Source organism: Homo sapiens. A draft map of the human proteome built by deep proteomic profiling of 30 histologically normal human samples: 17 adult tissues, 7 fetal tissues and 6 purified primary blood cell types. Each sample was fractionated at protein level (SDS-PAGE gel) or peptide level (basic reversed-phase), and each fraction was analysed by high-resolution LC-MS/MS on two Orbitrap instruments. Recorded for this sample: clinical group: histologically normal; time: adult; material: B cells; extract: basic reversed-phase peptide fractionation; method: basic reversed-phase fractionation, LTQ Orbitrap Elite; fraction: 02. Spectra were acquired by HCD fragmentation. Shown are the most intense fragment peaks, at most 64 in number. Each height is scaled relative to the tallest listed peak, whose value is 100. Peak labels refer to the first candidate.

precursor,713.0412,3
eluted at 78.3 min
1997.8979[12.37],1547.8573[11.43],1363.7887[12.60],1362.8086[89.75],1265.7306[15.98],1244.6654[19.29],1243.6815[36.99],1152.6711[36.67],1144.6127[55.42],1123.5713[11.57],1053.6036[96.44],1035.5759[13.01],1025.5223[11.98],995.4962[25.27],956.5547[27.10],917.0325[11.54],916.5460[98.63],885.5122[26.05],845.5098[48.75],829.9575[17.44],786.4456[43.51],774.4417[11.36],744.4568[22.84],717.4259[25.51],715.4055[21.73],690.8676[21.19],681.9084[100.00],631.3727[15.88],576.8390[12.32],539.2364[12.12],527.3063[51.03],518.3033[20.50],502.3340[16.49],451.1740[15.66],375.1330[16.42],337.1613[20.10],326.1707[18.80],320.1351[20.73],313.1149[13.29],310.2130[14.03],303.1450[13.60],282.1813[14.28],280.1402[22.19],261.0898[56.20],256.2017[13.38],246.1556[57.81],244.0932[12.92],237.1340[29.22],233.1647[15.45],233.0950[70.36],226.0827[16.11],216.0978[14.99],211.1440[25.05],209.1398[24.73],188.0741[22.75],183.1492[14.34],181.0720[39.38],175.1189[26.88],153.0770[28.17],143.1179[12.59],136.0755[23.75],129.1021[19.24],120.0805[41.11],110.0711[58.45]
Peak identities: 175.12 -> y1; 502.33 -> y4; 631.37 -> y5; 744.46 -> y6; 845.51 -> y7; 916.55 -> y8; 1053.60 -> y9; 527.31 -> y9^2+; 1152.67 -> y10; 576.84 -> y10^2+; 1362.81 -> y12; 681.91 -> y12^2+; 717.43 -> y13^2+; 774.44 -> y14^2+; 261.09 -> b2; 375.13 -> b3; 518.30 -> y9-H2O^2+; 829.96 -> y15-NH3^2+; 233.10 -> a2; 183.15 -> internal PL-CO; 209.14 -> internal VH-CO; 211.14 -> internal PL; 216.10 -> internal SQ; 226.08 -> internal EN-H2O; 237.13 -> internal VH; 244.09 -> internal EN; 282.18 -> internal APL; 310.21 -> internal PLV; 110.07 -> immonium H
Putative IDs:
  MENSQNAPLVHATLETLLR | 99%
Molecular formula: C91H153N27O30S; Precursor error: +1.0 ppm; Matched intensity: 57%; Bond coverage: 13 of 18; Species: Homo sapiens